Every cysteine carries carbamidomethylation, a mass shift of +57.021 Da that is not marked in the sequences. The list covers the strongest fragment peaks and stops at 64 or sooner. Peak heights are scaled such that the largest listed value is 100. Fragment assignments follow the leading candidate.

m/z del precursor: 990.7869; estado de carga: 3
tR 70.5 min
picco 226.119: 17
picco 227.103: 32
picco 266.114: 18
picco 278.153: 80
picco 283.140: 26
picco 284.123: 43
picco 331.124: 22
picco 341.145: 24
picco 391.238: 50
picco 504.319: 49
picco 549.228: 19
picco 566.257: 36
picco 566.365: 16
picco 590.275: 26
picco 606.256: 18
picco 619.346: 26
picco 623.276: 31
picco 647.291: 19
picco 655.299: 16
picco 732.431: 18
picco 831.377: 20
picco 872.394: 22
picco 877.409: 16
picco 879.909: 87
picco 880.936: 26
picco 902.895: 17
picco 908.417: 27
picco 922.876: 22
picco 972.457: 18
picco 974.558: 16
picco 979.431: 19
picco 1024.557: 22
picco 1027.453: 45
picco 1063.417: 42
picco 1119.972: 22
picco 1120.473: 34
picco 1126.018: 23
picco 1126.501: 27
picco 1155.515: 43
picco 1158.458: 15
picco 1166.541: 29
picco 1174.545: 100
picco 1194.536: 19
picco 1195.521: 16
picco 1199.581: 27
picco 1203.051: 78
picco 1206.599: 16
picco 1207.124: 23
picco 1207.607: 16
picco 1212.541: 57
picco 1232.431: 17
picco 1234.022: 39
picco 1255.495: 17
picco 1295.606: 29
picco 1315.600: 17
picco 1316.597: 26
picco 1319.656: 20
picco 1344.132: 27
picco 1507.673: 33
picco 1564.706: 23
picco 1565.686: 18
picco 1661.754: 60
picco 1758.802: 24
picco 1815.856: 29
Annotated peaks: 278.153 -> y2 | 391.238 -> y3 | 504.319 -> y4 | 619.346 -> y5 | 732.431 -> y6 | 974.558 -> y8 | 1661.754 -> y14 | 831.377 -> y14^2 | 1758.802 -> y15 | 879.909 -> y15^2 | 1815.856 -> y16 | 908.417 -> y16^2 | 972.457 -> y17^2 | 1126.018 -> y20^2 | 1174.545 -> y21^2 | 1203.051 -> y22^2 | 1315.600 -> y24^2 | 1344.132 -> y25^2 | 284.123 -> b3 | 341.145 -> b4 | 566.257 -> b6 | 623.276 -> b7 | 1027.453 -> b11 | 1155.515 -> b12 | 1212.541 -> b13 | 655.299 -> b14^2 | 1063.417 -> b21^2 | 1119.972 -> b22^2 | 1234.022 -> b24^2 | 266.114 -> b3-H2O | 549.228 -> b6-NH3 | 606.256 -> b7-NH3 | 872.394 -> b10-H2O | 1194.536 -> b13-H2O | 1195.521 -> b13-NH3 | 226.119 -> internal PQ | 227.103 -> internal PE | 283.140 -> internal GPQ | 1120.473 -> b22^2 isotope
Proposed sequence: GPEGPQGPP[Oxidation]GHQGPP[Oxidation]GP[Oxidation]DECEILDIIMK
Match confidence: 0.70
Other possibilities: another sequence or form (0.30)
Measured neutral mass: 2969.339 Da

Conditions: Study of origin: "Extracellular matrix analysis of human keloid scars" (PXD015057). Species sampled: Homo sapiens. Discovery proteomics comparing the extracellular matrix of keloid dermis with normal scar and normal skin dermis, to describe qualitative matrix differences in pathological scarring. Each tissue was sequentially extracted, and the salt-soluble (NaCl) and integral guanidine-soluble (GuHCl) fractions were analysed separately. Experimental condition: material: dermis (de-epithelialized skin); extract: 0.5 M sodium chloride (loosely bound ECM fraction). The protease here was trypsin. Instrument for these spectra: Q Exactive.